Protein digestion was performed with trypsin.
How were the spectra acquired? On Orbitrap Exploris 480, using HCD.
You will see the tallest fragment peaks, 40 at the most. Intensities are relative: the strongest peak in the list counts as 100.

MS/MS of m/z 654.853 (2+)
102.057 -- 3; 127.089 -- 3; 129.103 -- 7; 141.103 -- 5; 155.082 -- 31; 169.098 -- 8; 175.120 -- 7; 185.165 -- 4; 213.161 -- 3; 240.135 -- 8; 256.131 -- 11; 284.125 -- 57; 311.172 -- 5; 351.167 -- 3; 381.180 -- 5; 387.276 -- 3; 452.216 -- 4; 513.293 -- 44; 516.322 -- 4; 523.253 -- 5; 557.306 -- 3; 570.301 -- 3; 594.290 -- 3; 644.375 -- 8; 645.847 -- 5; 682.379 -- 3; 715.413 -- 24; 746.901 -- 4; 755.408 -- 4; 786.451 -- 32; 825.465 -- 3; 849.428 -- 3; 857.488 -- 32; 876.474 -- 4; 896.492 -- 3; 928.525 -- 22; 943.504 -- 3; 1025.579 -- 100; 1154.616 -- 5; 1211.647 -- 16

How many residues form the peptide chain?
A total of 13 residues.

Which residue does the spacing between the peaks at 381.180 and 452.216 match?
They sit 71.036 apart, and that matches alanine (A) (residue mass 71.037).

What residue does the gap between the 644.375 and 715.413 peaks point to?
The residue matching the gap of 71.038 is alanine (A), residue mass 71.037.

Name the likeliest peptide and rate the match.
PGEPAAAAQELVR [99%]

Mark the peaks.
imm(E) 102.06
int. PA-CO 141.10
b2 155.08
int. PA 169.10
y1 175.12
int. LV-CO 185.17
int. LV 213.16
int. PAA 240.14
a3 256.13
b3 284.13
int. PAAA 311.17
b4 381.18
y3 387.28
b5 452.22
y10²⁺ 513.29
y4 516.32
b6 523.25
b7 594.29
y5 644.38
prec-H2O²⁺ 645.85
y6 715.41
y7 786.45
y8 857.49
y9 928.53
y10 1025.58
y11 1154.62
y12 1211.65

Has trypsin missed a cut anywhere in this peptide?
None were missed.

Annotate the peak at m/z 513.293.
At m/z 513.293 the ion is y10²⁺, which denotes the last 10 residues (PAAAAQELVR), charge 2+.

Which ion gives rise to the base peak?
For m/z 1025.579, the assignment is y10: the last 10 residues (PAAAAQELVR), charge 1+.